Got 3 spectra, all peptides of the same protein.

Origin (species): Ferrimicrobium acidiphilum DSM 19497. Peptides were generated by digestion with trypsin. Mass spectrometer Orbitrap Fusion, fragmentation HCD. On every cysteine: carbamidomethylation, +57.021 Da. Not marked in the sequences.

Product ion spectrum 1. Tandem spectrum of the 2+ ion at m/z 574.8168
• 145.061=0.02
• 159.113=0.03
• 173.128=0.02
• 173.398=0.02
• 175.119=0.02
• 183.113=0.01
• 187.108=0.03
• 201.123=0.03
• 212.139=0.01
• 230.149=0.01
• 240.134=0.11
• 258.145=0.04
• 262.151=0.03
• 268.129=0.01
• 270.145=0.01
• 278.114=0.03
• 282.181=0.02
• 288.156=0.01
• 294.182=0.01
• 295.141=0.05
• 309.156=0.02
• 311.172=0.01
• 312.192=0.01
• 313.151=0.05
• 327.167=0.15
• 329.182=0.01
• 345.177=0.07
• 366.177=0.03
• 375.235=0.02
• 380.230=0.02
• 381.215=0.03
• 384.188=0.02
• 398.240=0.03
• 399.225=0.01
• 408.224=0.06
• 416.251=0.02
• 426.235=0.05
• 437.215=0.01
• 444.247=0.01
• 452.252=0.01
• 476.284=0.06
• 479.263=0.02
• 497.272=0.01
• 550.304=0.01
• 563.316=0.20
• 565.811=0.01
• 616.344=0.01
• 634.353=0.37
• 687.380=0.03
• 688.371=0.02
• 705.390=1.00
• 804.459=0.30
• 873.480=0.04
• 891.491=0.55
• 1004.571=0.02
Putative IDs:
1. GSISVAASTLSR [0.99]
Fragment assignments: 145.061 (b2) | 159.113 (internal SV-CO) | 173.128 (internal SI-CO) | 175.119 (y1) | 183.113 (internal SI-H2O) | 187.108 (internal SV) | 201.123 (internal SI) | 230.149 (a3) | 240.134 (b3-H2O) | 258.145 (b3) | 262.151 (y2) | 270.145 (internal SIS-H2O) | 288.156 (internal SIS) | 327.167 (b4-H2O) | 329.182 (internal SVAA) | 345.177 (b4) | 375.235 (y3) | 416.251 (a5) | 426.235 (b5-H2O) | 444.247 (b5) | 476.284 (y4) | 497.272 (b6-H2O) | 563.316 (y5) | 565.811 (precursor-H2O²⁺) | 616.344 (y6-H2O) | 634.353 (y6) | 687.380 (y7-H2O) | 705.390 (y7) | 804.459 (y8) | 873.480 (y9-H2O) | 891.491 (y9) | 1004.571 (y10)

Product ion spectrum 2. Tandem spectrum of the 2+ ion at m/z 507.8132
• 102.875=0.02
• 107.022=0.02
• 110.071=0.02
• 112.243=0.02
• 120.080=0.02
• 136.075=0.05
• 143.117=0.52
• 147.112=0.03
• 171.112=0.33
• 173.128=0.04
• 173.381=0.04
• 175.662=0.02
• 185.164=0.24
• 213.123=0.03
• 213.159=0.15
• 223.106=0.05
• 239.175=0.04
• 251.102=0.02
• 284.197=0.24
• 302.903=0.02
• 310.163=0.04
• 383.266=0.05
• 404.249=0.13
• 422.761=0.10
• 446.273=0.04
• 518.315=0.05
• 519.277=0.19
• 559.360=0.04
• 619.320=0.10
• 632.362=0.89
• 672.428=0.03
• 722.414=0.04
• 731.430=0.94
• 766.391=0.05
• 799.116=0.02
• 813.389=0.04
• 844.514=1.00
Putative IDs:
1. AVIVLDGSLK [0.99]
Fragment assignments: 143.117 (a2) | 147.112 (y1) | 171.112 (b2) | 185.164 (internal VI-CO) | 213.159 (internal VI) | 284.197 (b3) | 383.266 (b4) | 404.249 (y4) | 422.761 (y8²⁺) | 519.277 (y5) | 632.362 (y6) | 731.430 (y7) | 844.514 (y8)

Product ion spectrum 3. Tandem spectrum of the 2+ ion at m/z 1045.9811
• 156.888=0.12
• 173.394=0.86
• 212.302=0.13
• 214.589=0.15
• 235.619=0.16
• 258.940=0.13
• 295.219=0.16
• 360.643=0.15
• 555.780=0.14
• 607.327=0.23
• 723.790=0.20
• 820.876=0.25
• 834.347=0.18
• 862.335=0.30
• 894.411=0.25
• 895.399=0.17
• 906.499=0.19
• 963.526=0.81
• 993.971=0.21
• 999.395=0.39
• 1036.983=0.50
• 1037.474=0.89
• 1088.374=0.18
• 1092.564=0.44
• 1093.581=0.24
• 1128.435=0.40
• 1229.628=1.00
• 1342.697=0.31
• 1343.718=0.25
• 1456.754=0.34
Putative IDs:
1. SGNSCENIHEGSVIRFPTS [0.99]
Fragment assignments: 820.876 (b15²⁺) | 862.335 (b8) | 894.411 (b16²⁺) | 906.499 (y8) | 963.526 (y9) | 999.395 (b9) | 1036.983 (precursor-H2O²⁺) | 1037.474 (precursor-NH3²⁺) | 1092.564 (y10) | 1128.435 (b10) | 1229.628 (y11) | 1456.754 (y13)

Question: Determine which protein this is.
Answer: Uncharacterized protein (FEAC_25880, A0A0D8FQY1).

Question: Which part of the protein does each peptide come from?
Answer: AVIVLDGSLK (255-264), GSISVAASTLSR (300-311), SGNSCENIHEGSVIRFPTS (379-397).

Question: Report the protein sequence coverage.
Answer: covered=41; length=397 residues; coverage=10%